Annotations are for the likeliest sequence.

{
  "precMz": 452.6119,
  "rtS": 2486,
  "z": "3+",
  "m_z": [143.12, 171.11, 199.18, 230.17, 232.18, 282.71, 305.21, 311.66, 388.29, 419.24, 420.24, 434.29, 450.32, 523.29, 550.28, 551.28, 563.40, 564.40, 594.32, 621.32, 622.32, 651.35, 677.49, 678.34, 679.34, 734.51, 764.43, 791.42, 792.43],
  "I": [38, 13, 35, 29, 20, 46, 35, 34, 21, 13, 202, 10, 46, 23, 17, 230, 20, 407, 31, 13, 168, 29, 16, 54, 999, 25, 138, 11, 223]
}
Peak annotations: y2 564.40, y2++ 282.71, y3 677.49, y4 734.51, b1 420.24, b2 551.28, b3 622.32, b4 679.34, b5 792.43, y1-NH3 434.29, a2 523.29, a3 594.32, a4 651.35, a5 764.43, internal GL-CO 143.12, internal GL 171.11, cleaved tag 305.21
Top hit: [TMTpro]-DMAGLLK[TMTpro] (secure)
Elemental formula: C48[13C]14H108N10[15N]4O16S; Precursor mass error: -0.1 ppm; Share of listed intensity explained: 89%; Bonds covered: 5 of 6; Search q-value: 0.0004; Residues whose order the peaks leave open: L6-K7

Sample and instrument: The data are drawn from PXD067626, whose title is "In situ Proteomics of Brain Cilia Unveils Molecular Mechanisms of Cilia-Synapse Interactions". Sample origin: Mus musculus. Conditions of this sample: extract: streptavidin-enriched biotinylated proteins; fraction: fraction 6. Enzyme used for proteolysis: trypsin. These are HCD spectra.